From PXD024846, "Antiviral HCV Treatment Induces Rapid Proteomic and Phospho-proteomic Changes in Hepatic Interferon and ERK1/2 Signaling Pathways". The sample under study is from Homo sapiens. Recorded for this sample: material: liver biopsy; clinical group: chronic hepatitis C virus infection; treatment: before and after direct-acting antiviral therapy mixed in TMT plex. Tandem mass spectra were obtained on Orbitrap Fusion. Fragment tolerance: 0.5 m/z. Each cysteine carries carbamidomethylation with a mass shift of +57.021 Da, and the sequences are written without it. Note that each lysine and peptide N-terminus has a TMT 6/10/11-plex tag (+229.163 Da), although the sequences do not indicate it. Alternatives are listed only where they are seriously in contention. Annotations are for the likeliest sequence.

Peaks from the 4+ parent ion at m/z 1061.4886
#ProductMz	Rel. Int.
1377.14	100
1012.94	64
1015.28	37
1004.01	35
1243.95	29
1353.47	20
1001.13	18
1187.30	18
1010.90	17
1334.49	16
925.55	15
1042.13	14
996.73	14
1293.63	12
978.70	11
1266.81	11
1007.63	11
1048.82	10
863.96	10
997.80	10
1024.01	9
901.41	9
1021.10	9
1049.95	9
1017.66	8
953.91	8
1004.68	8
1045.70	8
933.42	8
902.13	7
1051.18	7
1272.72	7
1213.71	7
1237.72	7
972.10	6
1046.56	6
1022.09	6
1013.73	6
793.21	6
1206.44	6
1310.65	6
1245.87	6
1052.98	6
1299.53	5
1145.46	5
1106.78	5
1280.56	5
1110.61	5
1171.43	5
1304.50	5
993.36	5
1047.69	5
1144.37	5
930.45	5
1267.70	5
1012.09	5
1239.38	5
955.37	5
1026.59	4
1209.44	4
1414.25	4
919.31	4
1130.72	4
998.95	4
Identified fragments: none
First choice: not identified
Observed mass: 4241.925 Da